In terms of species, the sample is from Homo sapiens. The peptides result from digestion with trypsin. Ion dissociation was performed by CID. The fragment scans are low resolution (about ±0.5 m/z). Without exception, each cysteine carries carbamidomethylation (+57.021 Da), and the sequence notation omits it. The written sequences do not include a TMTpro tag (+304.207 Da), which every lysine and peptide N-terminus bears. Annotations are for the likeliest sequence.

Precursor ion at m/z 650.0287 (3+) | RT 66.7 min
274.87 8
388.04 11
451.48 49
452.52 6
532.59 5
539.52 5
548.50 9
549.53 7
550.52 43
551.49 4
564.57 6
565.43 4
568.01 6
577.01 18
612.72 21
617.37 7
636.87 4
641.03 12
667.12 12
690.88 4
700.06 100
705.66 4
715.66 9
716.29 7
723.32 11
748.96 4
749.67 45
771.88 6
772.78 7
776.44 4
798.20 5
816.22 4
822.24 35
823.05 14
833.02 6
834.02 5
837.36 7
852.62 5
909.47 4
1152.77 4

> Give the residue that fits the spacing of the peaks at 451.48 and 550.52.
Peak-to-peak difference 99.04; matches valine (V), residue mass 99.07.

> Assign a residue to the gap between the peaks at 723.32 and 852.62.
With a residue mass of 129.04, glutamate (E) matches the gap of 129.30.

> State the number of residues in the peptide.
13 residues long.

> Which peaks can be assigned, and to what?
y1 (451.48) | y2 (550.52) | y12++ (748.96) | b4 (723.32) | b5 (852.62) | b6 (909.47) | b8++ (548.50) | b9 (1152.77) | b9++ (577.01) | b11++ (700.06) | b12++ (749.67) | y2-H2O (532.59) | b8-H2O++ (539.52) | b9-H2O++ (568.01) | y2 isotope (551.49)

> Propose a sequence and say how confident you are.
1. M(ox)LGTEGGEGFVVK (99%)